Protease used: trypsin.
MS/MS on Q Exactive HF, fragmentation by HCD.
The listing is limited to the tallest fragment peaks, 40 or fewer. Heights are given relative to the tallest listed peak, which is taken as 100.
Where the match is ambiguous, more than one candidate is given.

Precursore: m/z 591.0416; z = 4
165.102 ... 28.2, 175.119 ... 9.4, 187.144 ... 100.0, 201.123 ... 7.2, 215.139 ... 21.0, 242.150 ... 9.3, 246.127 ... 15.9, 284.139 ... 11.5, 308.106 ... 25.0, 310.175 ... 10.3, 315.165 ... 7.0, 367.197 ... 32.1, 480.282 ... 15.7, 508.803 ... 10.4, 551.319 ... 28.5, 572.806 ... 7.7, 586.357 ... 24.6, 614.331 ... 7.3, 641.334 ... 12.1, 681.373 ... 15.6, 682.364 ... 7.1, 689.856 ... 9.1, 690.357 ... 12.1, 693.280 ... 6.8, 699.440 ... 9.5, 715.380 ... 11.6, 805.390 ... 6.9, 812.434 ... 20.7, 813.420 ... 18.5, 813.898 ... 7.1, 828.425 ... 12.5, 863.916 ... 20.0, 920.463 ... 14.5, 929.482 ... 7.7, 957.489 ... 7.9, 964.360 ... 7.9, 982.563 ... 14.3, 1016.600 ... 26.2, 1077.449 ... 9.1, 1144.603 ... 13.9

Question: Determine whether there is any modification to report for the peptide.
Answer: Yes. The peptide carries the following: carbamidomethylation on C4 and carbamidomethylation on C7.

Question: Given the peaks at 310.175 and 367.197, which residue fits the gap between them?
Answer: With a residue mass of 57.021, glycine (G) matches the gap of 57.022.

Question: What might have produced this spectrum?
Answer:
- TIFC(cam)LTC(cam)SPHHEDLVAIGYK, firm, 99%

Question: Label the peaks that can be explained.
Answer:
a2+ 187.14
b2+ 215.14
internal-AIG 242.15
internal-FC(cam) 308.11
y2+ 310.18
y3+ 367.20
y4+ 480.28
y5+ 551.32
y10++ 572.81
y11++ 641.33
y12++ 689.86
y12++ iso1 690.36
y15++ 863.92
y16++ 920.46
y10+ 1144.60